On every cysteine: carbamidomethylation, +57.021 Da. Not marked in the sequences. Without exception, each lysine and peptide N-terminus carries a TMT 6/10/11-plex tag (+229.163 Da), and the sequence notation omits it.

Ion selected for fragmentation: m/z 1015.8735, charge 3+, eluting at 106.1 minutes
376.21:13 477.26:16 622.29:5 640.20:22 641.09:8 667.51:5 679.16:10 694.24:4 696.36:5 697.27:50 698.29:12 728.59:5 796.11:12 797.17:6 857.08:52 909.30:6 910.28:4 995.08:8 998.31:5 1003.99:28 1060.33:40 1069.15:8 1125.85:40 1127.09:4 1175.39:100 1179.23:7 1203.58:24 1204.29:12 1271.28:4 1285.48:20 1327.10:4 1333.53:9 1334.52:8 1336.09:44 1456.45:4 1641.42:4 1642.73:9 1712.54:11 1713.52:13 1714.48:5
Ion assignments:
376.21,y(1)
477.26,y(2)
622.29,y(3)-H2O
640.20,y(3)
641.09,y(3) isotope
667.51,y(10)++
679.16,y(4)-H2O
697.27,y(4)
698.29,y(4) isotope
796.11,y(5)
797.17,y(5) isotope
857.08,b(12)++
909.30,y(6)
910.28,y(6) isotope
1060.33,b(16)-H2O++
1069.15,b(16)++
1125.85,b(17)++
1175.39,b(18)++
1179.23,b(7)
1203.58,b(19)++
1285.48,b(20)++
1333.53,y(10)
1334.52,y(10) isotope
1336.09,b(21)++
1456.45,b(9)
1641.42,b(11)
1712.54,b(12)
1713.52,b(12) isotope
Matches:
1. FM[Oxidation]YEYSINYGQAPLTLLVGYTK | 0.90
Calculated mass: 3044.5975 Da
Explained intensity: 86%
Cleavages seen: 10 of 21
Species: Bos taurus
Neutral mass: 3044.599 Da

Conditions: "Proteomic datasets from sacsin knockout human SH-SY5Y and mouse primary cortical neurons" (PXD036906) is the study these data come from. Biological source: Mus musculus. The digestion used trypsin. Fragmentation by CID. MS2 resolution: low (0.5 m/z tolerance).